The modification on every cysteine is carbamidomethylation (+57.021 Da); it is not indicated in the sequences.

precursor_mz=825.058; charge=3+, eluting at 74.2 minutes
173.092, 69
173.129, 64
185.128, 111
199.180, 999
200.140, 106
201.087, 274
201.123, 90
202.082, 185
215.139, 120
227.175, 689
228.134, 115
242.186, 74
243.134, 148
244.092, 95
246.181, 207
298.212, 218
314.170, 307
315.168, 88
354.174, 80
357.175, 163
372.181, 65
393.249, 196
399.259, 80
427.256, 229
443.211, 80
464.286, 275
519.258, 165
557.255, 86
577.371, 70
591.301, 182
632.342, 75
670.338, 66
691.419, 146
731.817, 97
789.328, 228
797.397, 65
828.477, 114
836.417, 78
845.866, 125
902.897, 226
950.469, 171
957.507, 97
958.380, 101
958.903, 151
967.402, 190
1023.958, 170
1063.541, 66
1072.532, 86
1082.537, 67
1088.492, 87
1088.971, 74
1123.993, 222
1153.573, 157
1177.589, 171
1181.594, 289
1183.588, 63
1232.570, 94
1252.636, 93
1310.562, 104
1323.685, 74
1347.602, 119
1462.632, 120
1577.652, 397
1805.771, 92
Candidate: ILAELENIDDDCDEHNIAFVK (confidence 99%)
PTMs: only the fixed ones
Chemical formula: C106H165N27O39S
Share of listed intensity explained: 71%
Backbone bonds with an ion: 18 of 20
Protein: Thioredoxin domain-containing protein (100118209, A0A7M7H2L4)
Stretches of unproven order: V20-K21
Peak labels:
ion	m/z
y2	246.181
y3	393.249
y4	464.286
y5	577.371
y6	691.419
y7	828.477
y8	957.507
y9	1072.532
y10	1232.570
y11	1347.602
y12	1462.632
y12++	731.817
y13	1577.652
y13++	789.328
y14++	845.866
y15++	902.897
y16++	967.402
y17++	1023.958
y18++	1088.492
y19++	1123.993
b2	227.175
b3	298.212
b4	427.256
y16-NH3++	958.903
a2	199.180
a4	399.259
int(AE-CO)	173.092
int(LA)	185.128
int(NI-CO)	200.140
int(AE)	201.087
int(EL-CO)	215.139
int(NI)	228.134
int(EL)	243.134
int(EN)	244.092
int(LAE)	314.170
int(LEN)	357.175
int(AELE)	443.211

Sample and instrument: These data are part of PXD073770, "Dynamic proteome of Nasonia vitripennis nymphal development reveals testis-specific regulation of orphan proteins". Derived from Nasonia vitripennis. The proteins had been digested by trypsin. Analysis was carried out on Q Exactive HF.